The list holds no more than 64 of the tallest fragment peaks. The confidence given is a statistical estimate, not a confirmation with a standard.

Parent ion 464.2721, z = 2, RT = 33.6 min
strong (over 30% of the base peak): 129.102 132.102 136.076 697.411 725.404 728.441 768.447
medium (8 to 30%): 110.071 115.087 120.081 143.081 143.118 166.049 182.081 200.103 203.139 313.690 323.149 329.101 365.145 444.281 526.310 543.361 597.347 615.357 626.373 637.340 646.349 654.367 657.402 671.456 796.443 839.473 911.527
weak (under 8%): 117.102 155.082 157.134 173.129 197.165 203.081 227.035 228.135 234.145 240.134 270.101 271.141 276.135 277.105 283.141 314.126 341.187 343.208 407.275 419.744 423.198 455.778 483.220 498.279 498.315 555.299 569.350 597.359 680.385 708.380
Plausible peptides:
1. AQAARGVAAL | 99%
Formula: C39H70N14O12
Theoretical neutral mass: 926.5298 Da
Backbone bonds with an ion: 7 of 9
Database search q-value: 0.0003
Species: Homo sapiens
Residues whose order the peaks leave open: A1-Q2, A4-R5
Ions assigned:
132.102  y1
203.139  y2
657.402  y7
728.441  y8
200.103  b2
271.141  b3
498.279  b5
555.299  b6
654.367  b7
725.404  b8
796.443  b9
839.473  y9-NH3
637.340  b7-NH3
708.380  b8-NH3
626.373  a7
697.411  a8
768.447  a9
228.135  internal GVA

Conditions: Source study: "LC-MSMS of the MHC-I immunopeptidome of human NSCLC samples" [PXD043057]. In terms of species, the sample is from Homo sapiens. Conditions of this sample: material: lung tumor tissue; clinical group: non-small cell lung carcinoma; extract: MHC class I immunoprecipitation (W6/32), eluted peptides. No protease was used to prepare these peptides. Note that the instrument was orbitrap.